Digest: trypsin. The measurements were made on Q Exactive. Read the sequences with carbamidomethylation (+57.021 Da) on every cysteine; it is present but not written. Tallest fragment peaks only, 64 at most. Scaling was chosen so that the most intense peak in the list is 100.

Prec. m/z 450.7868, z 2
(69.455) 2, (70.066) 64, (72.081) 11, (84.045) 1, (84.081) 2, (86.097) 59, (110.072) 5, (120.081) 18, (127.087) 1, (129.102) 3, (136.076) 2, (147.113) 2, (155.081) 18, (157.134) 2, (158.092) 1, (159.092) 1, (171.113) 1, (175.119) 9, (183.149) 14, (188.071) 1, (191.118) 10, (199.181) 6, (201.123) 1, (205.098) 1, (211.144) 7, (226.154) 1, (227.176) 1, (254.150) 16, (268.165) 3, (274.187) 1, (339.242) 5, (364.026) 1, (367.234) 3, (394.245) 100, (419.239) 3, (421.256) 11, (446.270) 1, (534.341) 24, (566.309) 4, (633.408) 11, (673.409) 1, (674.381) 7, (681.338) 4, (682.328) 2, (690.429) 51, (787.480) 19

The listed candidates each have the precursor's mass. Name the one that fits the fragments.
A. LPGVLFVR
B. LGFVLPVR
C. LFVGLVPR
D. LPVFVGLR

Option: A; peptide: LPGVLFVR.

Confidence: 99%
Matched peaks: {"394.245": "y(7)²⁺", "70.066": "Imm-P", "86.097": "Imm-L/I", "690.429": "y(6)", "534.341": "y(4)", "787.480": "y(7)", "155.081": "internal PG", "120.081": "Imm-F", "254.150": "internal PGV", "183.149": "a(2)", "421.256": "y(3)", "72.081": "Imm-V", "633.408": "y(5)", "175.119": "y(1)", "211.144": "b(2)", "339.242": "a(4)", "268.165": "b(3)", "367.234": "b(4)", "127.087": "internal PG-CO", "274.187": "y(2)", "673.409": "y(6)-NH3", "158.092": "y(1)-NH3"}